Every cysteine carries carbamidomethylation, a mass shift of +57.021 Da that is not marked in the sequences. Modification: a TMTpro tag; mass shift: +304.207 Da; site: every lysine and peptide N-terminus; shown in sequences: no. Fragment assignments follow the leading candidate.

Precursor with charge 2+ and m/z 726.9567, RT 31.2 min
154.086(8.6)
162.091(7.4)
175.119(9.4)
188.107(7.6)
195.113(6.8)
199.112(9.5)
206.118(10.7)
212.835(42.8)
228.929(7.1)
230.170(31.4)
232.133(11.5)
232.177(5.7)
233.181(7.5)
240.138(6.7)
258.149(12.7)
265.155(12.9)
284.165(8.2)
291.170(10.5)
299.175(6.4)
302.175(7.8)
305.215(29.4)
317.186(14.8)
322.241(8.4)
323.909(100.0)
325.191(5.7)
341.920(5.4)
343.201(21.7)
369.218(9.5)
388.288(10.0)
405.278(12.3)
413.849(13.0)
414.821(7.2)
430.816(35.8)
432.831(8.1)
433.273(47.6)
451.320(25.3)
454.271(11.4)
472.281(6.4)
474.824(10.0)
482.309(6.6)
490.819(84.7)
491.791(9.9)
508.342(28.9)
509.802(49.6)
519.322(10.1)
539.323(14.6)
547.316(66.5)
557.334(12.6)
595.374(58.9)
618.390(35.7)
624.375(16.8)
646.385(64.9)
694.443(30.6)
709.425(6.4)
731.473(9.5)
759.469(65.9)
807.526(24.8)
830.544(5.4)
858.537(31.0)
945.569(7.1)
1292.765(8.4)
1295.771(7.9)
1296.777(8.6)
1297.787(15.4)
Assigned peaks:
b2	547.32
b4	759.47
b3	646.39
y3	595.37
b1	433.27
a3	618.39
b5	858.54
y4	694.44
cleaved tag	305.22
y2	508.34
y1	451.32
y5	807.53
a1	405.28
a2	519.32
a4	731.47
b6	945.57
a5	830.54
Proposed peptides:
- QNVLVSGK, probability 0.99
Formula: C52[13C]14H115N13[15N]4O18
Calculated monoisotopic mass: 1451.8957 Da
Matched intensity: 43%
Cleavages seen: 7 of 7
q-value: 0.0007
From protein: Junctophilin (Jph3, D3ZWH2)
Organism: Rattus norvegicus

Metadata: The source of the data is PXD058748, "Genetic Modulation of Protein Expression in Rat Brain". The sample derives from Rattus norvegicus. Conditions of this sample: material: whole brain. The peptides result from digestion with trypsin. Instrument and fragmentation method: Orbitrap Fusion, HCD.